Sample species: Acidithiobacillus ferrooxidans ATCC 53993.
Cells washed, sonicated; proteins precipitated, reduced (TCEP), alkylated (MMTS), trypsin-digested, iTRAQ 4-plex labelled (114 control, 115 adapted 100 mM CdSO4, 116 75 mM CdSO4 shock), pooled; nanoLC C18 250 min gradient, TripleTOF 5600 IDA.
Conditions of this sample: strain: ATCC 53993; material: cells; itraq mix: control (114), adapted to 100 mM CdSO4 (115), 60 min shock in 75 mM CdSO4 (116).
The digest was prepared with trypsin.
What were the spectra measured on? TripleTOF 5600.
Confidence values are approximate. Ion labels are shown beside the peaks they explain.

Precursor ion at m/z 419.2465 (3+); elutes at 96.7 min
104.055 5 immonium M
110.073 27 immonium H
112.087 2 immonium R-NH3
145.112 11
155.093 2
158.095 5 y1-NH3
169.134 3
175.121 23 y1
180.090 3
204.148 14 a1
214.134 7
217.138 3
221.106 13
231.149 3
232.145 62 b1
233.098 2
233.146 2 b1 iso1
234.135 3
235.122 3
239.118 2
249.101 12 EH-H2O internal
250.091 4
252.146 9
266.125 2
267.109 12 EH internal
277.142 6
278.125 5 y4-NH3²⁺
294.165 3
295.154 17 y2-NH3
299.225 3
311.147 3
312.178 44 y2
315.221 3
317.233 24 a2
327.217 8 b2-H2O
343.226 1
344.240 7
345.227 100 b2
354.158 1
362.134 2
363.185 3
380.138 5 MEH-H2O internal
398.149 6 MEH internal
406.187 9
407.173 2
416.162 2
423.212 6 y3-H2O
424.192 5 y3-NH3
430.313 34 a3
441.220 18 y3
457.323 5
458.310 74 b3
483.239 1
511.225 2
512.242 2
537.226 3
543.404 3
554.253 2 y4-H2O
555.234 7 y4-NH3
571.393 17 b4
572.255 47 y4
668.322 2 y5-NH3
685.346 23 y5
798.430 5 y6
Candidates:
- (itraq4)-SLILLMEHR 0.99
PTMs: an iTRAQ 4-plex tag on the N-terminus
Molecular formula: C53[13C]3H98N15[15N]O14S
Mass error: -5.0 ppm
Explained intensity: 83%
Cleavages seen: 8 of 8
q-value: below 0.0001
Measured neutral mass: 1254.718 Da
Residues the ladder does not order: none